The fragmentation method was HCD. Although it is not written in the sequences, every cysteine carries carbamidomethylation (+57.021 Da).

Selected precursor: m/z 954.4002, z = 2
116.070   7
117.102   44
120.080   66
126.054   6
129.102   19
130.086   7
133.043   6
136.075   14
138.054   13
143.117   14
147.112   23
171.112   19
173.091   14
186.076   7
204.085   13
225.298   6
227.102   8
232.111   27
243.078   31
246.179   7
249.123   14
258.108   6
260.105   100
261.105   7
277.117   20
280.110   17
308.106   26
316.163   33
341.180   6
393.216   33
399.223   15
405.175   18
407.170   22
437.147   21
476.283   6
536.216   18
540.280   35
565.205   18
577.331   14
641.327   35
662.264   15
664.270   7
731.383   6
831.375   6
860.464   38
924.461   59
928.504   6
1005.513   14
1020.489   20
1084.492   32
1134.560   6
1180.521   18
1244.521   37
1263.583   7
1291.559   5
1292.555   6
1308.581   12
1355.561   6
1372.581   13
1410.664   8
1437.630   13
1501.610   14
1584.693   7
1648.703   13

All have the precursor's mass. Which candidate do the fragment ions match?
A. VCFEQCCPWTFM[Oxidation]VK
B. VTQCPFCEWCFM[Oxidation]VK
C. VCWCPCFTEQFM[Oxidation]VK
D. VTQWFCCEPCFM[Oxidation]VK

A = VCFEQCCPWTFM[Oxidation]VK. Number of matched b and y ions: 15 for A, 4 for B, 6 for C and 4 for D.

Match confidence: almost certain, 99%
Labelled peaks: {"120.080": "immonium F", "129.102": "y1-H2O+", "130.086": "y1-NH3+", "133.043": "immonium C(cam)", "147.112": "y1+", "232.111": "a2+", "246.179": "y2+", "249.123": "int. TF", "258.108": "int. EQ", "260.105": "b2+", "277.117": "int. FE", "280.110": "int. CF-CO", "308.106": "int. CF", "393.216": "y3+", "405.175": "int. FEQ", "407.170": "b3+", "437.147": "int. CFE", "476.283": "y4-CH4SO+", "536.216": "b4+", "540.280": "y4+", "565.205": "int. CFEQ", "577.331": "y5-CH4SO+", "641.327": "y5+", "664.270": "b5+", "860.464": "y7-CH4SO+", "924.461": "y7+", "1020.489": "y8-CH4SO+", "1084.492": "y8+", "1180.521": "y9-CH4SO+", "1244.521": "y9+", "1308.581": "y10-CH4SO+", "1355.561": "y10-NH3+", "1372.581": "y10+", "1437.630": "y11-CH4SO+", "1501.610": "y11+", "1584.693": "y12-CH4SO+", "1648.703": "y12+"}